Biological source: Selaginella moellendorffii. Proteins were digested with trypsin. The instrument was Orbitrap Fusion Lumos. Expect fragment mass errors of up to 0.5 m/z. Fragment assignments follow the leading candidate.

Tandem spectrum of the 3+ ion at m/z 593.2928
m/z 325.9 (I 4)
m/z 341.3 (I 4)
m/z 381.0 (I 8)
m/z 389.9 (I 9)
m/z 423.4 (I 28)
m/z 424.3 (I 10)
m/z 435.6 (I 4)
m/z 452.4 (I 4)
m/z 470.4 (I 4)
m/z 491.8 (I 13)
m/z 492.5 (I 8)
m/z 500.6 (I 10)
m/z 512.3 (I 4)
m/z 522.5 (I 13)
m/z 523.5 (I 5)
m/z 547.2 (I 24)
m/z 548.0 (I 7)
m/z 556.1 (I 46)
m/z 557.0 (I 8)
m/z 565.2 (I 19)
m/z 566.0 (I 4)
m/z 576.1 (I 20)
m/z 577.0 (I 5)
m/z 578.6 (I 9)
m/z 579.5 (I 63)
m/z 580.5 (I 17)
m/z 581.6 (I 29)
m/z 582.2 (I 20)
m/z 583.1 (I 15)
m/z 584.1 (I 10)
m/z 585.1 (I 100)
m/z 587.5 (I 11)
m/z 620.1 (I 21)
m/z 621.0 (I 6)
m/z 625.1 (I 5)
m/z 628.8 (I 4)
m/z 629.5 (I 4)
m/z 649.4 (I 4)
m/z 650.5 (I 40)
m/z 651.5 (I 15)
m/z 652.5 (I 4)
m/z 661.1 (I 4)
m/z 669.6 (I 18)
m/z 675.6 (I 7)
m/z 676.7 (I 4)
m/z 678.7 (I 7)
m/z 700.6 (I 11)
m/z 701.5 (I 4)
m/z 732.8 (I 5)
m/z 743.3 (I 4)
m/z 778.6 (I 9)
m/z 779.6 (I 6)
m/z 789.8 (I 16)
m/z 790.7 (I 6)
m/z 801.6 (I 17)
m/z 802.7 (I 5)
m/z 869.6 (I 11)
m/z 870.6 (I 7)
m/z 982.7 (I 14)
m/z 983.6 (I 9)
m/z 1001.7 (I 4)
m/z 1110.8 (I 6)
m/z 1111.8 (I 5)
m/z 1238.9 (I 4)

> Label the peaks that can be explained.
389.9 -> y7++, 423.4 -> y3, 424.3 -> y3 M+1, 491.8 -> b9-H2O++, 512.3 -> b5-H2O, 522.5 -> y4, 523.5 -> y4 M+1, 556.1 -> b10-H2O++ or y10++, 565.2 -> b10++, 579.5 -> y5, 580.5 -> y5 M+1, 587.5 -> parent-H2O+++, 620.1 -> b12-H2O++, 625.1 -> y11++, 649.4 -> b6-H2O, 650.5 -> y6, 651.5 -> y6 M+1, 669.6 -> b13-H2O++, 675.6 -> y12++, 678.7 -> b13++, 732.8 -> y13++, 778.6 -> y7, 779.6 -> y7 M+1, 789.8 -> y14++, 982.7 -> b9-H2O, 983.6 -> b9-H2O M+1

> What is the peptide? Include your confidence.
EANNTHYGLQAGVFTR - 0.99

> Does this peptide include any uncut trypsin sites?
None.

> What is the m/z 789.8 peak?
The signal at m/z 789.8 corresponds to y14++, namely the last 14 residues (NNTHYGLQAGVFTR), charge 2+.

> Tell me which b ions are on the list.
b10 and b13.